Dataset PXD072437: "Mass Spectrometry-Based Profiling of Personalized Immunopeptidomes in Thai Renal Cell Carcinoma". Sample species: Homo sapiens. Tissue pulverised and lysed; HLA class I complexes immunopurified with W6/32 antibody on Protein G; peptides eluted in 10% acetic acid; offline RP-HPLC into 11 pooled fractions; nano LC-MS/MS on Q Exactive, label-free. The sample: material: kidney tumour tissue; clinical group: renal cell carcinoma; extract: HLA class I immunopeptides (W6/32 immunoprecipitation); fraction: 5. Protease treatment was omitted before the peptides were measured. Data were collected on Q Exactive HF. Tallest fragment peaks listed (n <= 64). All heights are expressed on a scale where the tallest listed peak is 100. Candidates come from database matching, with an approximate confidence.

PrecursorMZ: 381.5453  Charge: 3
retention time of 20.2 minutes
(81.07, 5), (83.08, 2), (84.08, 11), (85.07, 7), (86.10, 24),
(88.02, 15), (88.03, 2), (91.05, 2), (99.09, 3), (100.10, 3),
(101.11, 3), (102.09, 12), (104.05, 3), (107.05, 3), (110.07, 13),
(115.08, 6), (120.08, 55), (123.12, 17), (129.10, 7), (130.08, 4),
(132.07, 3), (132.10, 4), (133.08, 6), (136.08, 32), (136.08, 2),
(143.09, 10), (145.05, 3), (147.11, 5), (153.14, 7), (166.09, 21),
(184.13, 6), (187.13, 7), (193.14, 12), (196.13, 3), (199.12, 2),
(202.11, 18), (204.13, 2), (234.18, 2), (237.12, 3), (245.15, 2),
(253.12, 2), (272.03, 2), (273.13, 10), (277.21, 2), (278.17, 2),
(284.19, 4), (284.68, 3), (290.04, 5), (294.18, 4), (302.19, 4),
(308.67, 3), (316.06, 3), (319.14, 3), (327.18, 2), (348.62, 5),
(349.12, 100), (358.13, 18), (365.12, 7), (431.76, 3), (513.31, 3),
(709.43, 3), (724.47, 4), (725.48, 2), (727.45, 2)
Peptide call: KRLDLTYSF
Estimated probability: 0.95
Molecular formula: C53H83N13O15
Calculated monoisotopic mass: 1141.6132 Da
Mass error: +0.8 ppm
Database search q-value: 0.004
From protein: Basement membrane-specific heparan sulfate proteoglycan core protein (HSPG2, P98160)
Position in protein: 4085-4093
Neutral mass: 1141.614 Da
Residues the ladder does not order: K1-D4, L5-T6
Annotated peaks: {"166.09": "y1", "253.12": "y2", "513.31": "b4", "727.45": "b6", "709.43": "b6-H2O", "101.11": "a1", "84.08": "imm K-NH3", "86.10": "imm L/I", "120.08": "imm F", "136.08": "imm Y"}